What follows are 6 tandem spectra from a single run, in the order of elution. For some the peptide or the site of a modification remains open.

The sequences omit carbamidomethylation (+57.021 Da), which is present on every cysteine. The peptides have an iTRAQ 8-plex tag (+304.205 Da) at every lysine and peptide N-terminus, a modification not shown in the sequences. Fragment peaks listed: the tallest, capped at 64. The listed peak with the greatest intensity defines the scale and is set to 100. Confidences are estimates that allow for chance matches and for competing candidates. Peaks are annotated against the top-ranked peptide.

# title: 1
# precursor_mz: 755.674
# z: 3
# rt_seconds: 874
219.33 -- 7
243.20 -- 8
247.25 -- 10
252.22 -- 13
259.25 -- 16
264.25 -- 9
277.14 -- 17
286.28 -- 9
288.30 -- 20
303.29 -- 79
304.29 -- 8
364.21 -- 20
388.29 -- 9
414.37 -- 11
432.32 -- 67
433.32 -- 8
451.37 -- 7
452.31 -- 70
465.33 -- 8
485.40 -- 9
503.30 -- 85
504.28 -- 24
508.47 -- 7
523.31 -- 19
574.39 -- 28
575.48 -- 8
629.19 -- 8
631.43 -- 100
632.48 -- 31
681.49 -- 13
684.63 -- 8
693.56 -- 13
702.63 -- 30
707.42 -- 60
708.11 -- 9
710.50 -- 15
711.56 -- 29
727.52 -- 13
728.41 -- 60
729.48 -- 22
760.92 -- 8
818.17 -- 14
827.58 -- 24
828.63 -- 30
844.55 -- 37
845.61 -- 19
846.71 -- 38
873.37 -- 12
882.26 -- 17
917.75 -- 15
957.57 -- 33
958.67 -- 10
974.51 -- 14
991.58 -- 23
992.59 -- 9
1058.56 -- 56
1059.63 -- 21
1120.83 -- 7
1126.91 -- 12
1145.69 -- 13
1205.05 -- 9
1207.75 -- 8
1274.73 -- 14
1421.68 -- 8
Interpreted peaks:
631.43  y(6)
503.30  y(4)
303.29  y(2)
432.32  y(3)
728.41  y(7)-NH3
1058.56  b(7)
846.71  b(13)^2
844.55  y(8)
957.57  b(6)
632.48  y(6)+i
828.63  b(5)
702.63  b(10)-H2O^2
711.56  b(10)^2
574.39  y(5)
504.28  y(4)+i
827.58  y(8)-NH3
991.58  y(9)
729.48  y(7)-NH3+i
1059.63  b(7)+i
845.61  y(8)+i
882.26  b(14)^2
710.50  y(13)-H2O^2
917.75  b(15)^2
1274.73  b(9)
818.17  b(12)^2
974.51  y(9)-NH3
1145.69  b(8)
727.52  y(7)-H2O
252.22  y(4)^2
958.67  b(6)+i
286.28  y(2)-NH3
992.59  y(9)+i
485.40  y(4)-H2O
760.92  b(11)^2
575.48  y(5)+i
1207.75  y(11)
433.32  y(3)+i
1421.68  b(10)
Match: MAGTM[Dioxidation]ETSEM[Oxidation]VNGAAEQR
Assignment confidence: medium, 65%
Alternatives: M[Dioxidation]AGTMETSEM[Oxidation]VNGAAEQR - very low, 20%
The site of the modification is ambiguous.
Precursor neutral mass: 2264.000 Da

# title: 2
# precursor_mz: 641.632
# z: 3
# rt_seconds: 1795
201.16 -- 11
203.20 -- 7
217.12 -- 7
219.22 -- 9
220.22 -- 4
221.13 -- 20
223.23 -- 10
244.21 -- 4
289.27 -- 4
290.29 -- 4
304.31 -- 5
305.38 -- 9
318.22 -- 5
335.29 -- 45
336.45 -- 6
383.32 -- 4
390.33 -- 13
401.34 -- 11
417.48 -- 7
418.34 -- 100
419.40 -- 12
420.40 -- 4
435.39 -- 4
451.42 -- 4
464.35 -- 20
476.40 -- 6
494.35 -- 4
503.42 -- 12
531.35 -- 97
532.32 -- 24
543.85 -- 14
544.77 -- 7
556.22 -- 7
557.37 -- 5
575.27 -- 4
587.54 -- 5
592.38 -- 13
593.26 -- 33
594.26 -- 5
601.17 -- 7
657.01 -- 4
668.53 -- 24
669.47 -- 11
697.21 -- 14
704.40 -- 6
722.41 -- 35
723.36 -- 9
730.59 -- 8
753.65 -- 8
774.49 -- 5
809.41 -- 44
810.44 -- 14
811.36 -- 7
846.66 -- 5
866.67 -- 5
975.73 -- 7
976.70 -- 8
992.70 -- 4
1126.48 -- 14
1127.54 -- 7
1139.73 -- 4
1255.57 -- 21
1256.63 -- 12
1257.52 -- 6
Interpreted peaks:
418.34  b(1)
531.35  b(2)
335.29  y(2)
809.41  y(6)
722.41  y(5)
593.26  y(4)
532.32  b(2)+i
668.53  b(3)
1255.57  y(10)
464.35  y(3)
697.21  y(11)^2
810.44  y(6)+i
1126.48  y(9)
592.38  b(8)-H2O^2
390.33  a(1) or b(4)-H2O^2
1256.63  y(10)+i
503.42  a(2)
419.40  b(1)+i
669.47  b(3)+i
723.36  y(5)+i
730.59  b(10)^2
753.65  y(12)^2
1127.54  y(9)+i
476.40  b(6)^2
704.40  y(5)-H2O
594.26  y(4)+i
318.22  y(2)-NH3
575.27  y(4)-H2O
657.01  b(9)-H2O^2
Match: IIHED[Dehydrated]GYSEEECR
Assignment confidence: low, 50%
Alternatives: IIHE[Dehydrated]DGYSEEECR - very low, 35%
The site of the modification is ambiguous.
Precursor neutral mass: 1921.874 Da

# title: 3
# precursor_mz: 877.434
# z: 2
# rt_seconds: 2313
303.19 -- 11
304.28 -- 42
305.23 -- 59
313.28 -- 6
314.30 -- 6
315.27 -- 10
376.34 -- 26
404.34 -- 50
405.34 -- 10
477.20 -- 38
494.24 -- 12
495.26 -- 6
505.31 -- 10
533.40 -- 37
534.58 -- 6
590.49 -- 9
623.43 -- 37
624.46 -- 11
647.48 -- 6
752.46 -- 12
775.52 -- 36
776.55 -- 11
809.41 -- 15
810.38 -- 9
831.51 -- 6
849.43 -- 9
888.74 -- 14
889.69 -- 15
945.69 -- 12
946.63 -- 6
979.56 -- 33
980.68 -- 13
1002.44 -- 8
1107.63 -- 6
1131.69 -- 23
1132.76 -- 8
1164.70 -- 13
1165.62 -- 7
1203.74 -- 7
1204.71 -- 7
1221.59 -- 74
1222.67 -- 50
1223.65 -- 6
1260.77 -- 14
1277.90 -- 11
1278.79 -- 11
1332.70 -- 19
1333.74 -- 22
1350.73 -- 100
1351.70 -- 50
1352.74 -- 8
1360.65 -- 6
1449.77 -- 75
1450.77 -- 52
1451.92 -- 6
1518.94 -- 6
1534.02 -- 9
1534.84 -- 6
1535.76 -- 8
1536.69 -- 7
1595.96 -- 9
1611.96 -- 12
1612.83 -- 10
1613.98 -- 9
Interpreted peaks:
1350.73  y(12)
1221.59  y(11)
404.34  b(1)
1222.67  y(11)+i
1351.70  y(12)+i
533.40  b(2)
623.43  y(4)
775.52  b(5)
979.56  y(8)
376.34  a(1)
1131.69  b(9)
1333.74  y(12)-NH3
1332.70  y(12)-H2O
809.41  y(6)
1260.77  b(10)
888.74  b(6)
980.68  y(8)+i
1164.70  y(10)
752.46  y(5)
945.69  b(7)
494.24  y(3)
624.46  y(4)+i
776.55  b(5)+i
505.31  a(2)
405.34  b(1)+i
849.43  y(7)-NH3
590.49  b(3)
810.38  y(6)+i
1132.76  b(9)+i
1165.62  y(10)+i
1203.74  y(11)-H2O
1107.63  y(9)
534.58  b(2)+i
946.63  b(7)+i
647.48  b(4)
Match: VEGGQLGGEEW[Dioxidation]TR
Assignment confidence: fairly high, 85%
Molecular formula: C67[13C]7H116N21[15N]O27; Matched intensity: 63%; Bonds covered: 10 of 12; Precursor neutral mass: 1752.853 Da

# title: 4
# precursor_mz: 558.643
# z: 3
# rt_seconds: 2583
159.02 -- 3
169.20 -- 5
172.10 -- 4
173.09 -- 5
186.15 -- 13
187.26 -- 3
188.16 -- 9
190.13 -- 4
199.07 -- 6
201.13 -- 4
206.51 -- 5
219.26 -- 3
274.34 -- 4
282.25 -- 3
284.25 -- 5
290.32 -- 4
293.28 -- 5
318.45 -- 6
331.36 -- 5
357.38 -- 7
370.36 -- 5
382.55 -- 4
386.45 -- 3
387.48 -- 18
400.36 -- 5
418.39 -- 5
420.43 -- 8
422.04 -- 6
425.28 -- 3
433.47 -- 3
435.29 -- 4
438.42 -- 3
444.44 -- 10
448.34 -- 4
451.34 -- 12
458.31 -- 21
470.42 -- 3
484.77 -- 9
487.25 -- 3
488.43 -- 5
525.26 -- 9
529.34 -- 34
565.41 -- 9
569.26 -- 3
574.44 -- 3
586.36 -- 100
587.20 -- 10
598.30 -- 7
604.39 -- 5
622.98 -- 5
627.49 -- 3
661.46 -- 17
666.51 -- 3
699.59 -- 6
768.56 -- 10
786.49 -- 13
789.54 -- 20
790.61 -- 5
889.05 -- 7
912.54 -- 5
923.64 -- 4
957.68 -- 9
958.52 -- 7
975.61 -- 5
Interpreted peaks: -
Match: no reliable match
Precursor neutral mass: 1672.907 Da

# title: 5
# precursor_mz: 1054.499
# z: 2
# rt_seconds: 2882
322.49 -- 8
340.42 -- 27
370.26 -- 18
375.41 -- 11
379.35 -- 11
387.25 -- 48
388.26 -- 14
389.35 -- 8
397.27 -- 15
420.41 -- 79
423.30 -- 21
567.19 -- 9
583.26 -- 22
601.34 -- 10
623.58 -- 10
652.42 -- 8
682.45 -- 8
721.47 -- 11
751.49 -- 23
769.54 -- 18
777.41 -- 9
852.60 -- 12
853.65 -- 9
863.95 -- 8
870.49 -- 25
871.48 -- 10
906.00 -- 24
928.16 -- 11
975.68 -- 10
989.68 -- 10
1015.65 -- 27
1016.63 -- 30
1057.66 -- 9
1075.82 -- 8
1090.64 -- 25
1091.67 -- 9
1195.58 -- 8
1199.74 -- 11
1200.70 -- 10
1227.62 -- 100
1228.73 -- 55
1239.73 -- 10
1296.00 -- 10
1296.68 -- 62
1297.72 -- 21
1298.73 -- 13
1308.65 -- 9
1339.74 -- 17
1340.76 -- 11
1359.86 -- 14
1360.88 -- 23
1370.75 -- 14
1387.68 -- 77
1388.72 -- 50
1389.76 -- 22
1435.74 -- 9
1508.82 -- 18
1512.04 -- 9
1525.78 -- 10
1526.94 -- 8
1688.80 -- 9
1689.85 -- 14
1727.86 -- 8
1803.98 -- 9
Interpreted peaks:
1227.62  b(8)
420.41  b(1)
1387.68  b(9)
1228.73  b(8)+i
1388.72  b(9)+i
1015.65  b(6)-H2O
1090.64  b(7)
870.49  b(5)
751.49  b(4)-H2O
583.26  b(2)
769.54  b(4)
1339.74  y(11)
852.60  b(5)-H2O
721.47  y(6)
1340.76  y(11)+i
1525.78  y(13)
871.48  b(5)+i
1091.67  b(7)+i
1688.80  y(14)
652.42  b(3)-H2O
863.95  b(12)^2
1075.82  y(9)
1526.94  y(13)+i
Match: DYSVTYGHCPEITVY
Assignment confidence: high, 99%
Molecular formula: C88[13C]7H138N21[15N]O30S; Matched intensity: 50%; Bonds covered: 9 of 14; Precursor neutral mass: 2106.983 Da; Peptide ends: one end was not made by the enzyme

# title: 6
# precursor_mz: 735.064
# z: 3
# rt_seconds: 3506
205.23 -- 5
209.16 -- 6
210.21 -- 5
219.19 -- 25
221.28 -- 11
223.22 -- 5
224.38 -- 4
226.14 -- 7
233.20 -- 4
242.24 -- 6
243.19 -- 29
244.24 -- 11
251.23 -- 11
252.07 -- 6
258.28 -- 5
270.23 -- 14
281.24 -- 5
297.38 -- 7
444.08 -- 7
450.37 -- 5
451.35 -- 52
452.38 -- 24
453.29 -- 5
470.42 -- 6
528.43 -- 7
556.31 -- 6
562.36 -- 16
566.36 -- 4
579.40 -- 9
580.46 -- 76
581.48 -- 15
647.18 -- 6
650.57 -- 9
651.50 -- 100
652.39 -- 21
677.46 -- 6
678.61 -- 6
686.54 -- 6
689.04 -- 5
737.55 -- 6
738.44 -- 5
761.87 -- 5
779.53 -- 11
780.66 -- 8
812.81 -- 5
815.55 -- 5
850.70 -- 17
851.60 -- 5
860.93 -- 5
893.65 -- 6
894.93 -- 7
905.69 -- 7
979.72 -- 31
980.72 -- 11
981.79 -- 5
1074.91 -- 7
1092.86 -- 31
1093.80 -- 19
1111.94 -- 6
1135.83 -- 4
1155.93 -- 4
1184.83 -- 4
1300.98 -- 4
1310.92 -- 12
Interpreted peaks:
651.50  y(3)
580.46  y(2)
451.35  y(1)
1092.86  b(7)
979.72  b(6)
652.39  y(3)+i
1093.80  b(7)+i
850.70  b(5)
562.36  y(2)-H2O
581.48  y(2)+i
1310.92  b(8)
779.53  y(4)
980.72  b(6)+i
893.65  y(5)
737.55  b(4)
556.31  y(6)^2
677.46  y(8)^2
851.60  b(5)+i
Match: FLGDIEIW[Dioxidation]NQAEK
Assignment confidence: fairly high, 90%
Molecular formula: C86[13C]14H155N23[15N]2O30; Matched intensity: 56%; Bonds covered: 9 of 12; Precursor neutral mass: 2202.170 Da

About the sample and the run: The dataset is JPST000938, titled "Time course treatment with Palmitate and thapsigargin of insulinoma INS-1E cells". organism=Rattus rattus. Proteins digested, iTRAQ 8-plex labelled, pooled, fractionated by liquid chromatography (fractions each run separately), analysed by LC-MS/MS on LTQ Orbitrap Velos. Sample conditions: material: INS-1E insulinoma cells; strain: INS-1E. Digestion: trypsin. The peptide ions were fragmented by CID; the mass spectrometer was LTQ Orbitrap Velos. Low-resolution MS/MS; allow 0.5 m/z on fragment masses.